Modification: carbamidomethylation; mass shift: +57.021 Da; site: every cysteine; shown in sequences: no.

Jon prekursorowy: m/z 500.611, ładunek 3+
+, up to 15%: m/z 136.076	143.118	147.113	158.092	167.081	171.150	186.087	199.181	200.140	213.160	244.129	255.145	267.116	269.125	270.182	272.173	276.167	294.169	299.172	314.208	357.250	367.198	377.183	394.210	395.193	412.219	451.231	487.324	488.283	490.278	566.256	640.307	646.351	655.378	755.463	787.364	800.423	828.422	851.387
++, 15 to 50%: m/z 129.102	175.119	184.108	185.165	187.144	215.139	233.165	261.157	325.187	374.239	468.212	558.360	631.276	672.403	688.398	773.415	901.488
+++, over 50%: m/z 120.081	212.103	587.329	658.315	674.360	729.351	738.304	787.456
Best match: ERISGDAVNALLNK [99%]
Molecular formula: C63H110N20O22; Bond coverage: 8 of 13; Source protein: Acetate kinase (ackA, A0A857DHN5); Neutral mass: 1498.811 Da
Peaks accounted for: b6 658.315 | b7 729.351 | y6 672.403 | y1-18 129.102 | y2 261.157 | y3 374.239 | y5 558.360 | internal NAL 299.172 | y4 487.324 | y1 147.113 | b8 828.422 | y6-17 655.378 | a8 800.423 | b6-18 640.307 | y2-17 244.129 | b2-17 269.125

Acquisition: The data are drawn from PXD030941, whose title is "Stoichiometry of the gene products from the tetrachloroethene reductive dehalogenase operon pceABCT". Sample: Dehalobacter restrictus. Sonication lysis, ultracentrifugation into soluble and membrane fractions, RapiGest, reduction/alkylation, Trypsin/LysC digestion, C18 stage tip; nanoLC C18 150 min gradient on Orbitrap Exploris 480, DDA top10 HCD. The protease here was trypsin. Tandem mass spectra were obtained on Orbitrap Exploris 480 by means of HCD fragmentation.